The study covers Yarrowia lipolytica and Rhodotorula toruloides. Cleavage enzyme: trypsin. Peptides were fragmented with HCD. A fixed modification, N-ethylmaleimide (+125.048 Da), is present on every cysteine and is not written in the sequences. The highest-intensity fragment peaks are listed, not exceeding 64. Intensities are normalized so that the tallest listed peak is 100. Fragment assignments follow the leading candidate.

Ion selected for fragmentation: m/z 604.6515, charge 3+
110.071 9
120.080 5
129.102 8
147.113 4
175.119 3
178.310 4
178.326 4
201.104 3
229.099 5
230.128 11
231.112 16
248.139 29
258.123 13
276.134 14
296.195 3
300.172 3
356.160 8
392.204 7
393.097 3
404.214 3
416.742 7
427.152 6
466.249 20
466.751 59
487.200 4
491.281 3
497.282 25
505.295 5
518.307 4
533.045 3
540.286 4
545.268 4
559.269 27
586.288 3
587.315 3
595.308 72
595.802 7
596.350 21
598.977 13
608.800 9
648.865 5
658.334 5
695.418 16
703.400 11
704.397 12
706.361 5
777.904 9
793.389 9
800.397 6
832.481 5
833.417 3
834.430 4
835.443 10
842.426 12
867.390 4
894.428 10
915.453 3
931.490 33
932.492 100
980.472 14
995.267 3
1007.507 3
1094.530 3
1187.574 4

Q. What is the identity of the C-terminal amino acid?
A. Arginine, symbol R.

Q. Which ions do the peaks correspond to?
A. imm(H) = 110.071, imm(F) = 120.080, y1 = 175.119, int. VVP = 296.195, y7++ = 416.742, y4 = 497.282, b9++ = 559.269, y5 = 596.350, parent-NH3+++ = 598.977, b10++ = 608.800, y11++ = 648.865, b11++ = 658.334, y6 = 695.418, y13++ = 777.904, y7 = 832.481, y14-H2O++ = 833.417, y14++ = 842.426, b7 = 867.390, b8 = 980.472

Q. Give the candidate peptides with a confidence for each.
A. KEEEFGFLHVVPPQR
Assignment confidence: secure
Could also be: -

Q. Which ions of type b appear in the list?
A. b7, b8, b9, b10 and b11.

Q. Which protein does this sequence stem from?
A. Sulfide:quinone oxidoreductase, mitochondrial (Rt10032_c17g5828, A0A511KN89, Rhodotorula toruloides), residues 280 to 294; number of other genes with the same peptide: 3.

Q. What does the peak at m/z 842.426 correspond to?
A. m/z 842.426 is y14++: the last 14 residues (EEEFGFLHVVPPQR), charge 2+.